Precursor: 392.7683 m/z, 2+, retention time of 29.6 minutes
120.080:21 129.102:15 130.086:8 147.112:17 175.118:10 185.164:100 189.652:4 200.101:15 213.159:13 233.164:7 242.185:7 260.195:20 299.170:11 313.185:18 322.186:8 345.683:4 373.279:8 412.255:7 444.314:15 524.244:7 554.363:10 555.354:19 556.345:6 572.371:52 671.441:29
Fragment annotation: y1-H2O+ (129.10); y1-NH3+ (130.09); y1+ (147.11); a2+ (185.16); int QA (200.10); b2+ (213.16); y2-H2O+ (242.19); y2+ (260.20); int VQA (299.17); int QAI (313.19); y3+ (373.28); b4+ (412.26); y4+ (444.31); y5-NH3+ (555.35); y5+ (572.37); y6+ (671.44)
ID: LVQAILK - 0.50 or IVQALIK - 0.50

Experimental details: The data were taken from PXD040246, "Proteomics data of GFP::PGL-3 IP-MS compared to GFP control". Sampled organism(s): Caenorhabditis elegans. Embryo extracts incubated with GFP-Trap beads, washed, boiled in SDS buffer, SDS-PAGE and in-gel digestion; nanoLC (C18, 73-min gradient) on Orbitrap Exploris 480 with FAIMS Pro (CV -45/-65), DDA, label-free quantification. Sample details: material: embryos; treatment: heat stress (26 °C); extract: GFP-Trap immunoprecipitation. The digest was prepared with trypsin. Precursors were fragmented using HCD; instrument: Orbitrap Exploris 480.